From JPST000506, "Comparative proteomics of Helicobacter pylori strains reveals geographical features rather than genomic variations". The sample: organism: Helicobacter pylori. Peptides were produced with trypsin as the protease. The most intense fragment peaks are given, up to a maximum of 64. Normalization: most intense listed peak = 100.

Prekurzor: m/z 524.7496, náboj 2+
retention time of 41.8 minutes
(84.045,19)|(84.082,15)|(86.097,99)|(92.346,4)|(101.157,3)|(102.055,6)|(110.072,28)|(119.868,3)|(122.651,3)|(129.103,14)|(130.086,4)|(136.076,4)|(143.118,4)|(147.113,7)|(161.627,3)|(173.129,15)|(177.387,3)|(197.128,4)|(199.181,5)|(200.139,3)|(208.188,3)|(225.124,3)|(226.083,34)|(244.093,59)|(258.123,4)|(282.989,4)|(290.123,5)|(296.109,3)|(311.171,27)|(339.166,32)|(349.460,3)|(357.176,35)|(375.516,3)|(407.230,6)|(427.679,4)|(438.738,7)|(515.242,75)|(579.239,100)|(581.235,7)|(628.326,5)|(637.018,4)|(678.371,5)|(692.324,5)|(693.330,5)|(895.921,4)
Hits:
- ENLIPC(cam)M(ox)R	85%
- something unlisted	15%
Mods: carbamidomethylation on C6 and oxidation on M7
Theoretical neutral mass: 1047.4841 Da
Error: +0.5 ppm
Share of listed intensity explained: 70%
Backbone bonds with an ion: 3 of 7
Assignments: imm. E-H2O 84.045; imm. L/I 86.097; a1 102.055; b2-H2O 226.083; b2 244.093; y4-CH4SO 2+ 258.123; y4 2+ 290.123; b3-H2O 339.166; b3 357.176; y4-CH4SO 515.242; y4 579.239; y5-CH4SO 628.326; y5 692.324